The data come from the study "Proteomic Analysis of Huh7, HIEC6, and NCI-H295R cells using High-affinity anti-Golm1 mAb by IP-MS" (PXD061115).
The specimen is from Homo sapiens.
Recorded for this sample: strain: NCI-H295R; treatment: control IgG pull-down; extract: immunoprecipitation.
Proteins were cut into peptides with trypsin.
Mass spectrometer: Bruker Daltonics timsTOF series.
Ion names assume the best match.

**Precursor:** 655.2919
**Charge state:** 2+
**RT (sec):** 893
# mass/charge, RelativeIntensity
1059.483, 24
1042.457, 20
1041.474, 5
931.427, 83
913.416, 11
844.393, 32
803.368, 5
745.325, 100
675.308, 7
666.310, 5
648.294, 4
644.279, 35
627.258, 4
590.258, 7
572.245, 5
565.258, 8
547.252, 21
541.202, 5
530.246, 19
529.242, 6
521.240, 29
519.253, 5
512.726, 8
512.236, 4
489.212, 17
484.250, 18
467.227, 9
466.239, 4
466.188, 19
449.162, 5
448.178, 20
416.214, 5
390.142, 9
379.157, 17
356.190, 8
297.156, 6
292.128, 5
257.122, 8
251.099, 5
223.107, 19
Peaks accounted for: 257.122 is y(2) +TH; 356.190 is y(3) +V; 484.250 is y(4) +Q; 644.279 is y(5) +C[Carbamidomethyl]; 745.325 is y(6) +T; 844.393 is y(7) +V; 931.427 is y(8) +S; 1059.483 is y(9) +Q; 530.246 is y(9)++; 251.099 is b(2) +SY; 379.157 is b(3) +Q; 466.188 is b(4) +S; 565.258 is b(5) +V; 666.310 is b(6) +T; 466.239 is y(4)-H2O; 467.227 is y(4)-NH3; 627.258 is y(5)-NH3; 913.416 is y(8)-H2O; 1041.474 is y(9)-H2O; 1042.457 is y(9)-NH3; 521.240 is y(9)-H2O++; 448.178 is b(4)-H2O; 449.162 is b(4)-NH3; 547.252 is b(5)-H2O; 648.294 is b(6)-H2O; 223.107 is a(2); 292.128 is internal YQ; 390.142 is internal TC[Carbamidomethyl]Q; 416.214 is internal QSVT; 489.212 is internal VTC[Carbamidomethyl]Q
Best hit: SYQSVTC[Carbamidomethyl]QVTH, probability 99%
PTMs: carbamidomethylation on C7
Backbone bonds with an ion: 8 of 10
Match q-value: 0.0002
Neutral mass: 1308.569 Da